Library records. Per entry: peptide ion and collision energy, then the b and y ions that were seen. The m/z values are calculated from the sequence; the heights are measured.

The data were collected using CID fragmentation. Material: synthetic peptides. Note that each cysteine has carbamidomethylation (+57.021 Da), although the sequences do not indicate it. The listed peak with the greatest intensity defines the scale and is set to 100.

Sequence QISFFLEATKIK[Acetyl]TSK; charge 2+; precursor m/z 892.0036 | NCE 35
329.182 4.0 b3
335.193 16.0 y3
424.266 4.0 y7++
459.785 8.0 y8++
476.250 3.0 b4
505.298 26.0 y4
524.306 2.0 y9++
580.848 14.0 y10++
583.316 3.0 b10++
618.382 32.0 y5
623.319 7.0 b5
639.858 18.0 b11++
654.382 16.0 y11++
724.911 6.0 b12++
727.916 19.0 y12++
736.403 11.0 b6
746.477 34.0 y6
771.432 100.0 y13++
775.435 7.0 b13++
818.951 13.0 b14++
827.974 97.0 y14++
847.525 54.0 y7
865.445 48.0 b7
918.562 63.0 y8
936.483 9.0 b8
1037.530 9.0 b9
1047.604 67.0 y9
1160.688 52.0 y10
1165.625 3.0 b10
1278.709 22.0 b11
1307.757 33.0 y11
1448.815 9.0 b12
1454.825 14.0 y12
1541.857 19.0 y13
1549.862 4.0 b13
1636.895 14.0 b14
1654.941 5.0 y14

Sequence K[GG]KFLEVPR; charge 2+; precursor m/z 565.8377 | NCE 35
175.119 4.0 y1
272.172 15.0 y2
371.240 61.0 y3
444.769 4.0 y7++
478.782 1.0 b7++
500.283 24.0 y4
518.309 11.0 b3
613.367 30.0 y5
631.393 7.0 b4
760.435 100.0 y6
859.504 17.0 b6
888.530 6.0 y7
956.556 2.0 b7

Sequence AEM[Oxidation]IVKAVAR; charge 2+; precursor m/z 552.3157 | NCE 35
175.119 6.0 y1
201.087 5.0 b2
246.156 6.0 y2
272.682 1.0 y5++
322.216 2.0 y6++
345.224 11.0 y3
348.122 22.0 b3
378.758 6.0 y7++
380.207 2.0 b7++
416.262 48.0 y4
429.741 1.0 b8++
452.276 100.0 y8++
461.206 15.0 b4
516.797 13.0 y9++
544.357 40.0 y5
560.275 7.0 b5
643.425 69.0 y6
756.509 34.0 y7
759.407 5.0 b7
858.475 4.0 b8
903.544 10.0 y8
929.512 6.0 b9

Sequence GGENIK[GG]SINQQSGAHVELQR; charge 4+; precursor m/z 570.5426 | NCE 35
244.093 2.0 b3
357.182 1.0 b6++
358.136 3.0 b4
391.219 1.0 y6++
418.218 3.0 y11+++
426.738 1.0 y7++
455.249 8.0 y8++
456.232 25.0 y12+++
457.241 4.0 b8++
471.220 14.0 b5
493.927 8.0 y13+++
498.765 24.0 y9++
514.262 5.0 b9++
522.938 25.0 y14+++
545.304 3.0 y4
545.933 2.0 b15+++
562.794 15.0 y10++
578.955 1.0 b16+++
603.650 100.0 y15+++
626.823 17.0 y11++
641.345 13.0 y16+++
642.321 7.0 b11++
659.664 1.0 b18+++
679.359 12.0 y17+++
683.845 23.0 y12++
685.837 4.0 b12++
713.358 10.0 b6
714.347 4.0 b13++
722.373 4.0 y18+++
740.387 2.0 y13++
741.381 2.0 y19+++
749.866 1.0 b14++
781.432 1.0 y6
783.903 6.0 y14++
800.390 3.0 b7
913.474 4.0 b8

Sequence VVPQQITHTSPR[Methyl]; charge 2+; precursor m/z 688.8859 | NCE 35
286.187 2.0 y2
373.219 2.0 y3
474.267 3.0 y4
477.262 1.0 y8++
502.780 1.0 b9++
546.296 1.0 b10++
552.314 1.0 b5
589.817 100.0 y10++
611.326 2.0 y5
639.352 3.0 y11++
665.398 3.0 b6
712.374 6.0 y6
825.458 2.0 y7
903.505 1.0 b8
953.516 4.0 y8
1004.552 2.0 b9
1091.584 1.0 b10
1178.628 5.0 y10

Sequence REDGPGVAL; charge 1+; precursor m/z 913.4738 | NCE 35
286.151 6.0 b2
401.178 100.0 b3
458.199 5.0 b4
612.274 2.0 b6
711.342 4.0 b7
782.379 17.0 b8

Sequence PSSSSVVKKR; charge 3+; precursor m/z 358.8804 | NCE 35
175.119 13.0 y1
185.092 5.0 b2
216.158 2.0 y3++
265.692 9.0 y4++
272.124 1.0 b3
303.214 8.0 y2
315.227 3.0 y5++
402.259 7.0 y7++
431.309 14.0 y3
446.188 44.0 b5
450.761 9.0 b9++
489.291 100.0 y9++
530.377 9.0 y4
545.257 4.0 b6
629.446 1.0 y5
716.478 2.0 y6
803.510 1.0 y7